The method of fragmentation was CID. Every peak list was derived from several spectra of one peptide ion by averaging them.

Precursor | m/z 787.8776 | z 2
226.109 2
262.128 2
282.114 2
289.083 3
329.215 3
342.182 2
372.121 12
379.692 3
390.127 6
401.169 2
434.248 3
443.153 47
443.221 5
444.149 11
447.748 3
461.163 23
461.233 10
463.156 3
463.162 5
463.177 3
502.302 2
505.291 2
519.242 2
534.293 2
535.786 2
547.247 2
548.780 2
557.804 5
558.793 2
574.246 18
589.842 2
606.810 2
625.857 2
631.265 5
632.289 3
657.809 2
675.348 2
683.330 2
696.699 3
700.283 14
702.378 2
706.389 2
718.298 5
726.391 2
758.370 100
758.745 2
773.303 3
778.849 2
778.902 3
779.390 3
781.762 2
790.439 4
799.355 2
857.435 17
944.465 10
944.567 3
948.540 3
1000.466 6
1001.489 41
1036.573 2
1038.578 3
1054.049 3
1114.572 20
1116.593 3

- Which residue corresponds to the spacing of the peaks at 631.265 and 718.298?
  The gap is 87.033, which matches serine (S), residue mass 87.032.

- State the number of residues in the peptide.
  The peptide is 16 residues long.

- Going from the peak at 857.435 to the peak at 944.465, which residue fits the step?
  The gap is 87.030, which matches serine (S), residue mass 87.032.

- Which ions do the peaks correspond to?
  b2 289.083 | b3-H2O 372.121 | y8^2 379.692 | b3 390.127 | b4-H2O 443.153 | b4-H2O 13C 444.149 | b4 461.163 | y5 519.242 | y12-H2O^2 548.780 | b5 574.246 | b6 631.265 | b7-H2O 700.283 | b7 718.298 | y8 758.370 | b8-H2O 799.355 | y9 857.435 | y10 944.465 | y11 1001.489 | y12 1114.572

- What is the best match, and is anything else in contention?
  [Acetyl]-MDTAIGSVPAASDAAR
Match confidence: secure

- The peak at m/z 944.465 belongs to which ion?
  The ion observed at m/z 944.465 is y10. It represents the last 10 residues (SVPAASDAAR), charge 1+.

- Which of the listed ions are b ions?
  b2, b3, b4, b5, b6 and b7.

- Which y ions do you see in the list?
  y5, y8, y9, y10, y11 and y12.